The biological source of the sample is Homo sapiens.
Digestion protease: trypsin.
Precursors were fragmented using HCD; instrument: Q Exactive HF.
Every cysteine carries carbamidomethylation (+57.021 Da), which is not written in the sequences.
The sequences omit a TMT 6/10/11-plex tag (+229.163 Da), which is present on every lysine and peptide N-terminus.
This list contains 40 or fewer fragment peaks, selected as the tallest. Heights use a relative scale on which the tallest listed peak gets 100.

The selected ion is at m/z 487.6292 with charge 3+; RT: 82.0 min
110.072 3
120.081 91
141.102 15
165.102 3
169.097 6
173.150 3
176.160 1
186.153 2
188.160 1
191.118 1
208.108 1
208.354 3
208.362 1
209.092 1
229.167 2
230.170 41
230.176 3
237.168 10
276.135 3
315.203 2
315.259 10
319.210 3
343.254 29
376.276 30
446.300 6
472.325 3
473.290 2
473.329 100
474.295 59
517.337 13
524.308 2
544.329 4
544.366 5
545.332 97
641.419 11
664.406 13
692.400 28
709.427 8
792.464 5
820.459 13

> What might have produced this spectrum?
LMAFQPAPK 0.99

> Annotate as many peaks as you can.
mz,ion
473.33,y2
545.33,b3
120.08,immonium F
474.30,b2
230.17,cleaved tag
376.28,y1
343.25,b1
692.40,b4
141.10,internal PA-CO
517.34,a3
664.41,a4
820.46,b5
641.42,y4
237.17,y2 2+
315.26,a1
446.30,a2
169.10,internal PA
544.37,y3
792.46,a5
276.14,internal FQ

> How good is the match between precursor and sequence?
The calculated m/z comes out at 487.6282, for an error of +2.1 ppm.

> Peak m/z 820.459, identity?
Ion: b5. m/z: 820.459. Corresponds to the first 5 residues (LMAFQ), charge 1+.

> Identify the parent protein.
Pyrroline-5-carboxylate reductase 2 (PYCR2, Q96C36), residues 108 to 116.